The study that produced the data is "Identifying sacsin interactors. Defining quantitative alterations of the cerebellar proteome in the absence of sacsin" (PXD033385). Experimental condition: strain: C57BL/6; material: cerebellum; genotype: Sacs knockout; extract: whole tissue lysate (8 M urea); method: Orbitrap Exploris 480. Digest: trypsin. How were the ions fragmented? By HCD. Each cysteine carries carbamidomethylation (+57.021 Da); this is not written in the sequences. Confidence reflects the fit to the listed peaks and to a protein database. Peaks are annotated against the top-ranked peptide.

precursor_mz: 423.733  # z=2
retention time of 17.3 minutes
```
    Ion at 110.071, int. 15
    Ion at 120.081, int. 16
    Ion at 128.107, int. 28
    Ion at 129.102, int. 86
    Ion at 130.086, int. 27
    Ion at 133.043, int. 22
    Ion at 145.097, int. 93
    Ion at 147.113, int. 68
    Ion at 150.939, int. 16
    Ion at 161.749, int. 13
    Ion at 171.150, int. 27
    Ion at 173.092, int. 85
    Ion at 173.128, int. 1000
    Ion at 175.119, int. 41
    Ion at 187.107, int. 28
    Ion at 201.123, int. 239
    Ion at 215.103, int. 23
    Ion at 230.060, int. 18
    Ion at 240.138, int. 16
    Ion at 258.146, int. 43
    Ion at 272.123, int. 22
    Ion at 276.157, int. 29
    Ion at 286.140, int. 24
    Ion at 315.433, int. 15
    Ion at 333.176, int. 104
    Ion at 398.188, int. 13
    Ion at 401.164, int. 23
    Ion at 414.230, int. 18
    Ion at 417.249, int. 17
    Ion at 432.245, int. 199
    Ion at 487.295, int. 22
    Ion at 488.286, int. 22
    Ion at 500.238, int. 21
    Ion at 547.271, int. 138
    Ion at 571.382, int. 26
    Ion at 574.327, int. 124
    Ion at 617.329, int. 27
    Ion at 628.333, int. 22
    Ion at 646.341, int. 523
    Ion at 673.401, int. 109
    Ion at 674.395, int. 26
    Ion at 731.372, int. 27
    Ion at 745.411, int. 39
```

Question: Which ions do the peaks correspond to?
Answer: 129.102 y(1)-H2O, 130.086 y(1)-NH3, 147.113 y(1), 173.128 a(2), 187.107 int VD-CO, 201.123 b(2), 215.103 int VD, 258.146 y(2)-H2O, 272.123 int DVG, 276.157 y(2), 286.140 int VGE, 333.176 y(3), 401.164 int DVGE, 414.230 y(4)-H2O, 432.245 y(4), 547.271 y(5), 628.333 y(6)-H2O, 646.341 y(6), 745.411 y(7)

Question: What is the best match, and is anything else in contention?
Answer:
- TVVDVGEK (99%)

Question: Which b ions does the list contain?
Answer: b2.